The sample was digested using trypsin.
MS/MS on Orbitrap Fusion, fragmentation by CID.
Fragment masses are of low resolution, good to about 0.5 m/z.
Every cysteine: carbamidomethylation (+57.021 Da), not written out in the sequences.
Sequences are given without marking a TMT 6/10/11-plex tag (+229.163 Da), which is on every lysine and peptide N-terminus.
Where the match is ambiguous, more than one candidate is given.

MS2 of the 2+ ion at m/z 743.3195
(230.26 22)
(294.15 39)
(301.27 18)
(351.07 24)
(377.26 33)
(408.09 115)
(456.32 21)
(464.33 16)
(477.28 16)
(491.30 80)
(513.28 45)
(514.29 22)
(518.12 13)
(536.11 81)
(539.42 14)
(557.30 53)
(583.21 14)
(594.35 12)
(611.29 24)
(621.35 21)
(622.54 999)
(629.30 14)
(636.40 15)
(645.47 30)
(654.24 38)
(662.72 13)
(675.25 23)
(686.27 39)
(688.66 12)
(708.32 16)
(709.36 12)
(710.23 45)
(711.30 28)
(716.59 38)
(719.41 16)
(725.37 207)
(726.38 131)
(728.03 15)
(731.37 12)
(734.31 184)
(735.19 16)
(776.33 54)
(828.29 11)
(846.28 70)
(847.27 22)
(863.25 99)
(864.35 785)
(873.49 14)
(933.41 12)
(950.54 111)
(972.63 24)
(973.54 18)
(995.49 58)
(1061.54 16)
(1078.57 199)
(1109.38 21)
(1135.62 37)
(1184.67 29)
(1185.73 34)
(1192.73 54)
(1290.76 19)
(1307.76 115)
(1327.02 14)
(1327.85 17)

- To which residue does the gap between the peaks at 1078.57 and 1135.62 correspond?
  Spacing 57.05 -> glycine (G), residue mass 57.02.

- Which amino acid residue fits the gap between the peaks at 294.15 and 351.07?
  Gap 56.92: glycine (G), residue mass 57.02.

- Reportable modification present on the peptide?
  No, nothing to report.

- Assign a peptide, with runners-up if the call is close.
  FNMPGSSQGGDC (99%)

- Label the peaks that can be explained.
  y2 294.15, y3 351.07, b1 377.26, y4 408.09, b2 491.30, y5 536.11, b3 622.54, y7 710.23, prec-H2O²⁺ 734.31, b5 776.33, b6 863.25, y9 864.35, b7 950.54, y10 995.49, b8 1078.57, y11 1109.38, b9 1135.62, b10 1192.73, b11 1307.76